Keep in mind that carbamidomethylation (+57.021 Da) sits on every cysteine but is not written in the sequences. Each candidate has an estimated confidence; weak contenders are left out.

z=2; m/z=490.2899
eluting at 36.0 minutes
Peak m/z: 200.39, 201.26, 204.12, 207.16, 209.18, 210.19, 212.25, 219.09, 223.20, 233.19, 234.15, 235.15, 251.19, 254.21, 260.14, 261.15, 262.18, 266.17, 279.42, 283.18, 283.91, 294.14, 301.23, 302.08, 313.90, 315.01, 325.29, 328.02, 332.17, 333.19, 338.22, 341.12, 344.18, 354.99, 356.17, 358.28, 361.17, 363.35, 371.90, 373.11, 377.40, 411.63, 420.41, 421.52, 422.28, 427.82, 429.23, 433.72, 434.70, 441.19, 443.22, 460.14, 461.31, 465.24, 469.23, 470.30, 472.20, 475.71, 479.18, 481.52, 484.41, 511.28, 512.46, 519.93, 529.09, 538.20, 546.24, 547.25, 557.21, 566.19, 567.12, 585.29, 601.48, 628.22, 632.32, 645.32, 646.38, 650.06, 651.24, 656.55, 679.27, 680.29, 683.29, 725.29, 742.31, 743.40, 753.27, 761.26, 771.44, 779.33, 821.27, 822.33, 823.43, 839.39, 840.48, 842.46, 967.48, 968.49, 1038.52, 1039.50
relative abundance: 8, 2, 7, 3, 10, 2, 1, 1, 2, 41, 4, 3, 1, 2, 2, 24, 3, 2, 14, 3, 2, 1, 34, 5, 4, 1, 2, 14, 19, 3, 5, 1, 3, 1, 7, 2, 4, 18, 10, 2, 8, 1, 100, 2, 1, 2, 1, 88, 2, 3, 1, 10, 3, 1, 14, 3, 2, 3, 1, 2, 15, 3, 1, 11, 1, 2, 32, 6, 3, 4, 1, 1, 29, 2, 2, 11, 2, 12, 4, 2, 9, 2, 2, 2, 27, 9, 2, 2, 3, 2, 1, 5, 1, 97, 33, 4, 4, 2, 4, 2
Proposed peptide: HAFLPIPGK 0.80; alternatively something unlisted 0.20
Precursor neutral mass: 978.565 Da
What each peak is: 204.12 = y2, 209.18 = b2, 283.18 = y3-18, 301.23 = y3, 328.02 = a3, 338.22 = b3-18, 356.17 = b3, 469.23 = b4, 470.30 = b4 iso1, 511.28 = y5, 512.46 = y5 iso1, 566.19 = b5, 567.12 = b5 iso1, 679.27 = b6, 680.29 = b6 iso1, 771.44 = y7, 842.46 = y8

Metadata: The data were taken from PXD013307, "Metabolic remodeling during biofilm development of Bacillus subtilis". The material is from Bacillus subtilis subsp. subtilis NCIB 3610 = ATCC 6051 = DSM 10. Peptides were generated by digestion with trypsin. Note that fragmentation was by HCD. MS2 resolution: low (0.5 m/z tolerance).